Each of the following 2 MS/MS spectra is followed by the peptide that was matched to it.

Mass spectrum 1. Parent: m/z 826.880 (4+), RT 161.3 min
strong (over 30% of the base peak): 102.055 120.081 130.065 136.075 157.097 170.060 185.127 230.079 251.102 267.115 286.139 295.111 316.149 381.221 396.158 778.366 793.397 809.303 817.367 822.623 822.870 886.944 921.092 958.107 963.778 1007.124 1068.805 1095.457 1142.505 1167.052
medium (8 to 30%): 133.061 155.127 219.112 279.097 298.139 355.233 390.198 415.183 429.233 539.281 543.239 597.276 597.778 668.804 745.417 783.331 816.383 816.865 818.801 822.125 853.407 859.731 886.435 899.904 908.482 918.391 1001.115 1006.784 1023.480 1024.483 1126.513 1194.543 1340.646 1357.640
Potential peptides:
- VGEEQGQENPPDHDPIHDQSWYLDQTLR via the M+1 peak - fairly high, 90%
Cleavages seen: 10 of 27
Neutral mass: 3303.491 Da (M+1 peak)
Residues the ladder does not order: G6-E8, P10-D14, P15-W21, L23-R28
Peak identities:
ion	m/z
y23^3	921.09
Imm-Y	136.08
y25^3 13C	1007.12
y27^3	1068.81
y19^3	778.37
b2	157.10
y19^2	1167.05
b3	286.14
Imm-E	102.06
y24^3	963.78
y14^2 13C	886.94
y7	908.48
p-H2O^4	822.13
y25^3	1006.78
b4	415.18
y14^2	886.44
y20^3	816.38
y6	745.42
b5	543.24

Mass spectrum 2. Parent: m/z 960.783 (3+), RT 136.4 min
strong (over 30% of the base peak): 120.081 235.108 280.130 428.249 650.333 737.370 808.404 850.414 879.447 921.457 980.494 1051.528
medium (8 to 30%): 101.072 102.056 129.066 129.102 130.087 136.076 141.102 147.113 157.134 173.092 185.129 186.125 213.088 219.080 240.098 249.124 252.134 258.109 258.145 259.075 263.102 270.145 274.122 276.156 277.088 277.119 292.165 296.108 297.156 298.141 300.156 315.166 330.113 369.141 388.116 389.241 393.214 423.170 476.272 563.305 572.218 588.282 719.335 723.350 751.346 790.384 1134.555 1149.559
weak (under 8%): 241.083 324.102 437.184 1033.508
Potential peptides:
- (carb)-EKLC(cam)YVALDFEQEMAMAASSSSLEK - fairly high, 85%
- EK(carb)LC(cam)YVALDFEQEMAMAASSSSLEK - very low, 5%
Cleavages seen: 9 of 24
Neutral mass: 2879.327 Da
Residues the ladder does not order: E1-M16
Peak identities (first sequence):
ion	m/z
Imm-F	120.08
y7	737.37
y8	808.40
y9	879.45
y6	650.33
y2-H2O	258.15
y5	563.31
y1-H2O	129.10
y1	147.11
y2	276.16
y3	389.24
Imm-Y	136.08
int. ALD	300.16
y4	476.27
int. C(cam)YV	423.17
Imm-E	102.06
y1-NH3	130.09
int. AMA	274.12
Imm-Q	101.07
int. LC(cam)Y	437.18

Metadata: Material from Homo sapiens was analysed. Digestion enzyme: trypsin. Fragmentation by HCD.